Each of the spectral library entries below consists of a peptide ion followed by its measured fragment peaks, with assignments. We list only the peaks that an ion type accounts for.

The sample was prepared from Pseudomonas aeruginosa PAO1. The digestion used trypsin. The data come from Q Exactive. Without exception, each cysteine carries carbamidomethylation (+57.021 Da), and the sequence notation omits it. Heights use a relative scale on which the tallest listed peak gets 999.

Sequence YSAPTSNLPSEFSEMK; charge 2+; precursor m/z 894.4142
<p m="169.10" h="62"/> int. AP
<p m="171.11" h="66"/> int. PT-CO
<p m="181.10" h="41"/> int. PT-H2O
<p m="199.11" h="36"/> int. PT
<p m="233.09" h="267"/> b2-H2O
<p m="270.14" h="40"/> int. APT
<p m="278.15" h="50"/> y2
<p m="304.13" h="95"/> b3-H2O
<p m="400.18" h="71"/> int. PTSN
<p m="513.27" h="85"/> int. PTSNL
<p m="641.29" h="87"/> y5
<p m="733.85" h="182"/> y13(2+)
<p m="857.38" h="75"/> y7
<p m="954.42" h="999"/> y8
<p m="1067.50" h="186"/> y9
<p m="1181.55" h="95"/> y10
<p m="1268.58" h="221"/> y11
<p m="1369.64" h="202"/> y12
<p m="1466.69" h="149"/> y13
Chance of being right: 99%

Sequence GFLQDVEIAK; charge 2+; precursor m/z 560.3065
<p m="177.10" h="999"/> a2
<p m="187.11" h="75"/> int. DV-CO
<p m="200.14" h="66"/> y2-H2O
<p m="201.12" h="113"/> y2-NH3
<p m="205.10" h="537"/> b2
<p m="215.10" h="105"/> int. DV
<p m="218.15" h="311"/> y2
<p m="229.12" h="81"/> int. VE
<p m="242.15" h="193"/> int. LQ
<p m="244.09" h="93"/> int. QD
<p m="318.18" h="100"/> b3
<p m="326.13" h="80"/> int. DVE-H2O
<p m="331.23" h="255"/> y3
<p m="343.16" h="85"/> int. QDV
<p m="344.14" h="234"/> int. DVE
<p m="357.18" h="80"/> int. LQD
<p m="392.71" h="84"/> y7-H2O(2+)
<p m="442.27" h="57"/> y4-H2O
<p m="457.23" h="86"/> int. DVEI
<p m="460.28" h="192"/> y4
<p m="472.20" h="149"/> int. QDVE
<p m="674.37" h="579"/> y6
<p m="784.42" h="103"/> y7-H2O
<p m="785.41" h="390"/> y7-NH3
<p m="802.43" h="447"/> y7
<p m="915.51" h="250"/> y8
Chance of being right: 99%

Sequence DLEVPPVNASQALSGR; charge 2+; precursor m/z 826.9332
<p m="159.08" h="20"/> int. AS
<p m="169.13" h="23"/> int. VP-CO
<p m="175.12" h="28"/> y1
<p m="197.13" h="25"/> int. VP
<p m="201.12" h="415"/> a2
<p m="229.12" h="409"/> b2
<p m="294.18" h="23"/> int. VPP
<p m="358.16" h="491"/> b3
<p m="503.29" h="30"/> y5
<p m="550.30" h="32"/> y11(2+)
<p m="598.82" h="999"/> y12(2+)
<p m="718.38" h="34"/> y7
<p m="789.42" h="39"/> y8
<p m="903.46" h="116"/> y9
<p m="1196.64" h="878"/> y12
Chance of being right: 99%